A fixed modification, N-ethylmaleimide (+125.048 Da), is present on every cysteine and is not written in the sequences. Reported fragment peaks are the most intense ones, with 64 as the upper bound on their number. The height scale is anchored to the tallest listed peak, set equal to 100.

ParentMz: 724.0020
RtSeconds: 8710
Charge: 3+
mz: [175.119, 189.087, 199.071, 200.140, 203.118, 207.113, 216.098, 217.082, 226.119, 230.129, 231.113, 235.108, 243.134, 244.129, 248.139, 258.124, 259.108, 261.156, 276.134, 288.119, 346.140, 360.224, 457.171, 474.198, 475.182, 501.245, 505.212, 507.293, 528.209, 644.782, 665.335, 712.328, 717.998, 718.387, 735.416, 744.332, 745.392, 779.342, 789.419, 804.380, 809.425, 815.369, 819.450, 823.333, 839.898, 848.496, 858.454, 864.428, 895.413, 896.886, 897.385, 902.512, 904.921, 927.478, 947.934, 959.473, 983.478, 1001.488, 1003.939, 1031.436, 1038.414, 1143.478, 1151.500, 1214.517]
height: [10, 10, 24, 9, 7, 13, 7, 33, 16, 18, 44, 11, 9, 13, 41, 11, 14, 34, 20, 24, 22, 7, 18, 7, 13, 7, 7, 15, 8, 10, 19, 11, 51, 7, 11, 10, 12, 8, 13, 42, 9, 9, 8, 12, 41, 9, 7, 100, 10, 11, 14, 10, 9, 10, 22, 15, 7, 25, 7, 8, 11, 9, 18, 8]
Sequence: QFSEAYDTNLHPMEFVNK [0.99]
PTMs: none | Molecular formula: C97H140N24O31S | Monoisotopic mass: 2168.9837 Da | Mass error: +0.2 ppm | Bonds covered: 9 of 17 | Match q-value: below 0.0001 | Observed mass: 2168.984 Da | Residues the ladder does not order: Q1-F2, S3-E4, Y6-D7, T8-L10, P12-E14, N17-K18
Matched peaks: y2 (261.16), y3 (360.22), y4 (507.29), y7 (864.43), y8 (1001.49), y8++ (501.25), y11++ (665.34), y13++ (804.38), y14++ (839.90), y16++ (947.93), b2 (276.13), y2-NH3 (244.13), y8-H2O (983.48), y15-H2O++ (895.41), b2-H2O (258.12), b2-NH3 (259.11), b3-NH3 (346.14), b4-H2O (474.20), b4-NH3 (475.18), b7-H2O (823.33), b9-H2O (1038.41), b10-H2O (1151.50), b11-H2O++ (644.78), b15-H2O++ (896.89), b15-NH3++ (897.39), b17-NH3++ (1003.94), a2 (248.14), precursor-H2O+++ (718.00), internal-SE-CO (189.09), internal-SE-H2O (199.07), internal-FS-CO (207.11), internal-TN (216.10), internal-SE (217.08), internal-FS (235.11), internal-SEA (288.12), internal-PMEF (505.21)

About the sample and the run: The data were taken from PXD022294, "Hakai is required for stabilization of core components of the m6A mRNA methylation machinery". The biological material was derived from Drosophila melanogaster. Protease used: trypsin. Instrument = Q Exactive Plus; fragmentation = HCD.